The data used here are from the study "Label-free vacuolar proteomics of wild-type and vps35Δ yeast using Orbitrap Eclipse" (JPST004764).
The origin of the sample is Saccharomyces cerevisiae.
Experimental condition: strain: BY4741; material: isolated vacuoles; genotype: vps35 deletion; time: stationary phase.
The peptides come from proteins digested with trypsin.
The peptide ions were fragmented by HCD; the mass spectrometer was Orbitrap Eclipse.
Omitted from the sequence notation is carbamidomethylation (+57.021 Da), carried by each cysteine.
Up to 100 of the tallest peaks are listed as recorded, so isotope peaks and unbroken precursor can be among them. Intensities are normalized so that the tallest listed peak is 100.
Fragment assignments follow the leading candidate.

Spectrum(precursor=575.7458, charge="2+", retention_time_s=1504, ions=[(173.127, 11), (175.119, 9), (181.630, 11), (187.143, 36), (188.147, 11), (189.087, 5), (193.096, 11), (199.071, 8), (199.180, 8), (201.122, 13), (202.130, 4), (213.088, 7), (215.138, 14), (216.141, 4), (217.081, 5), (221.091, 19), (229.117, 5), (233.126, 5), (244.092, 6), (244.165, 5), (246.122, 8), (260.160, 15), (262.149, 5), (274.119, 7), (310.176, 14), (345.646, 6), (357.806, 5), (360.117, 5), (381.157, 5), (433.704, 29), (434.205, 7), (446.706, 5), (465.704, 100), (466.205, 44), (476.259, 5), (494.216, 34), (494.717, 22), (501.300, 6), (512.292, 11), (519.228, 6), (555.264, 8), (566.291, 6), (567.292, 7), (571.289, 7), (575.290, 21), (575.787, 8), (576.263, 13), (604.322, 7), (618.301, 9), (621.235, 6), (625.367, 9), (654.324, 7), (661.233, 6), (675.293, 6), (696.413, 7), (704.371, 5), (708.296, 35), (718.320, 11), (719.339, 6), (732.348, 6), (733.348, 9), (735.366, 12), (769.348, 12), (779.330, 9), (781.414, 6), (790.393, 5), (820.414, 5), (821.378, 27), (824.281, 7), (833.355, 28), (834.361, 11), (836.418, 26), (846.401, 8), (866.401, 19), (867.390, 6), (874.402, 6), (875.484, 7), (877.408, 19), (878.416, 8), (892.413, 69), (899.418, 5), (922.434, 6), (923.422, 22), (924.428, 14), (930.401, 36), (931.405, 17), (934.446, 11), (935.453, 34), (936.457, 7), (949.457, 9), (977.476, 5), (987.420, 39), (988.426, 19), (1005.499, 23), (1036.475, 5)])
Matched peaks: 310.176 = y2 +YK | 571.289 = y4 +NF | 718.320 = y5 +M[+15.9949] | 833.355 = y6 +D | 930.401 = y7 +P | 465.704 = y7²⁺ | 987.420 = y8 +G | 494.216 = y8²⁺ | 221.091 = b2 +YG | 654.324 = y5-CH4SO | 769.348 = y6-CH4SO | 866.401 = y7-CH4SO | 433.704 = y7-CH4SO²⁺ | 923.422 = y8-CH4SO | 824.281 = b7-NH3 | 193.096 = a2 | 621.235 = PDM[+15.9949]NF internal | 434.205 = y7-CH4SO²⁺ 13C | 466.205 = y7²⁺ 13C | 494.717 = y8²⁺ 13C | 834.361 = y6 13C | 924.428 = y8-CH4SO 13C | 931.405 = y7 13C | 988.426 = y8 13C
Interpretation: YGPDM[+15.9949]NFYK, very high, 99%
Molecular formula: C53H71N11O16S
Monoisotopic mass: 1149.4801 Da
Explained intensity: 42%
Bond coverage: 6 of 8
Source protein: ER-localized J domain-containing protein 5 (ERJ5, P43613)
Location: 39-47
Measured neutral mass: 1149.477 Da
Residues the ladder does not order: N6-F7, Y8-K9